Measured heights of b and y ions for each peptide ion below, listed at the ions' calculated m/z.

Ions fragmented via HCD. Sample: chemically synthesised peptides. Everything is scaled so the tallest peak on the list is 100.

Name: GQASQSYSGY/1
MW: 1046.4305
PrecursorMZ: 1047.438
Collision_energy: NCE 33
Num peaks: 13
182.081 20 y1
186.087 100 b2
239.103 17 y2
257.124 72 b3
326.135 55 y3
344.156 46 b4
489.198 20 y4
559.247 19 b6
576.230 18 y5
704.289 15 y6
722.310 6 b7
791.321 8 y7
862.358 2 y8

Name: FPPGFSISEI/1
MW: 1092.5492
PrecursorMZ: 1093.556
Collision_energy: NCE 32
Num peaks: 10
245.128 28 b2
342.181 6 b3
399.203 31 b4
546.271 22 b5
633.303 10 b6
746.387 18 b7
833.419 11 b8
849.435 33 y8
946.488 100 y9
962.462 10 b9

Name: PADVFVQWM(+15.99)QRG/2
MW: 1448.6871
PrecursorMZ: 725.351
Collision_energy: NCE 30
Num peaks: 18
169.097 23 b2
232.140 4 y2
284.124 100 b3
360.199 7 y3
383.193 48 b4
507.234 11 y4
530.261 29 b5
629.329 18 b6
687.835 1 b11++
693.314 24 y5
757.388 24 b7
821.372 39 y6
920.441 31 y7
943.467 2 b8
1067.509 37 y8
1166.578 7 y9
1281.604 10 y10
1352.642 5 y11

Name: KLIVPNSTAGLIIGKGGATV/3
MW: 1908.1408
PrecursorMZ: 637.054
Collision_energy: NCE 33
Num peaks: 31
118.086 17 y1
219.134 15 y2
242.186 3 b2
333.221 1 b6++
351.711 5 y8++
355.270 8 b3
376.737 1 b7++
404.214 2 y5
408.253 4 y9++
427.261 2 b8++
454.339 45 b4
462.779 2 b9++
491.290 14 b10++
532.309 14 y6
547.832 9 b11++
551.392 2 b5
589.330 100 y7
604.374 2 b12++
665.434 4 b6
702.414 90 y8
728.412 2 y16++
752.466 3 b7
815.499 29 y9
853.514 6 b8
924.551 5 b9
928.583 2 y10
981.573 41 b10
985.604 6 y11
1056.641 3 y12
1094.657 42 b11
1207.741 12 b12

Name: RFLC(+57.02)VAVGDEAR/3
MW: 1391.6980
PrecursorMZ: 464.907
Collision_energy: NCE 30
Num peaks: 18
175.119 8 y1
246.156 17 y2
289.149 14 b4++
304.177 3 b2
323.661 3 y6++
338.684 5 b5++
374.202 2 b6++
375.199 22 y3
417.261 17 b3
490.226 11 y4
547.247 100 y5
577.292 54 b4
646.315 60 y6
676.360 48 b5
717.353 28 y7
747.397 51 b6
816.421 3 y8
846.465 1 b7

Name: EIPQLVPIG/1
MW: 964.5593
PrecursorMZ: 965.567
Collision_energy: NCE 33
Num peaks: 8
189.123 5 y2
286.176 62 y3
340.187 5 b3
385.245 24 y4
468.245 62 b4
581.329 100 b5
680.398 75 b6
723.440 21 y7

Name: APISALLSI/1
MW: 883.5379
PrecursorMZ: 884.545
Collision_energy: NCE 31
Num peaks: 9
169.097 23 b2
219.134 17 y2
282.181 27 b3
369.213 78 b4
440.250 70 b5
553.334 100 b6
666.419 59 b7
753.451 15 b8
813.508 21 y8